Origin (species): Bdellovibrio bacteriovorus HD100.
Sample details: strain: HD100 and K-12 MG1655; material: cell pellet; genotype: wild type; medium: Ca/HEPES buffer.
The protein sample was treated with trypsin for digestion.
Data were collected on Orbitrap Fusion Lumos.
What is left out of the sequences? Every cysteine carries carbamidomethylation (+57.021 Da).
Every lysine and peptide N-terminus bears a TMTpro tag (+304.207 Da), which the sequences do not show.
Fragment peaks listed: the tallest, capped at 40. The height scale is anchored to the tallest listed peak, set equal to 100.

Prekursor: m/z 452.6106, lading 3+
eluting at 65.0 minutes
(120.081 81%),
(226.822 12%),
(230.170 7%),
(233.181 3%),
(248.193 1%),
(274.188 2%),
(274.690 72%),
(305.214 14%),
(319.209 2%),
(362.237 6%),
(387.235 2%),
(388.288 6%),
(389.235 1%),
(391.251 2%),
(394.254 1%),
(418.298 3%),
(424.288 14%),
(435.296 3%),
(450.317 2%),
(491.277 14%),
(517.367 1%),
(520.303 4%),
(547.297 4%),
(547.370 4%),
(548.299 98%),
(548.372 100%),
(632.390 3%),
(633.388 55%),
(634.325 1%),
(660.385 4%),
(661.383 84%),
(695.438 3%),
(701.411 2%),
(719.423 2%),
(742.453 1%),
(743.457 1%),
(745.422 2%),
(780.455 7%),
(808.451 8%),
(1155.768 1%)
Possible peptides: {"GEGLFPK": "98%"}
PTMs: only the fixed ones | Theoretical neutral mass: 1354.8106 Da | Explained intensity: 86% | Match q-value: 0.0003 | Species: Bdellovibrio bacteriovorus | Stretches of unproven order: P6-K7
Fragment ions:
- y(2) +PK, 548.372
- y(2)²⁺, 274.690
- y(3) +F, 695.438
- b(1) +G, 362.237
- b(2) +E, 491.277
- b(3) +G, 548.299
- b(4) +L, 661.383
- b(5) +F, 808.451
- a(3), 520.303
- a(4), 633.388
- a(5), 780.455
- F immonium, 120.081
- tag ion, 305.214